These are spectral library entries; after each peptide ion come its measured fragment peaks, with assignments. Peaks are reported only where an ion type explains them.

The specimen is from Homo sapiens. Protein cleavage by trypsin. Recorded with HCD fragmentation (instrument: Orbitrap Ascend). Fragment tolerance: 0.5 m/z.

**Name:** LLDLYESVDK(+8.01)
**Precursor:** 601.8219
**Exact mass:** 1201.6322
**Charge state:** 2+
1) {"mz": 976.55, "i": 999} y8
2) {"mz": 199.15, "i": 688} a2
3) {"mz": 456.22, "i": 404} y4
4) {"mz": 748.34, "i": 393} y6
5) {"mz": 136.12, "i": 264} imm. Y
6) {"mz": 342.12, "i": 246} b3
7) {"mz": 585.29, "i": 236} y5
8) {"mz": 861.51, "i": 228} y7
9) {"mz": 227.08, "i": 217} b2
10) {"mz": 1089.57, "i": 197} y9
11) {"mz": 567.29, "i": 180} y5-H2O
12) {"mz": 270.01, "i": 165} y2
END
Est. probability: 99%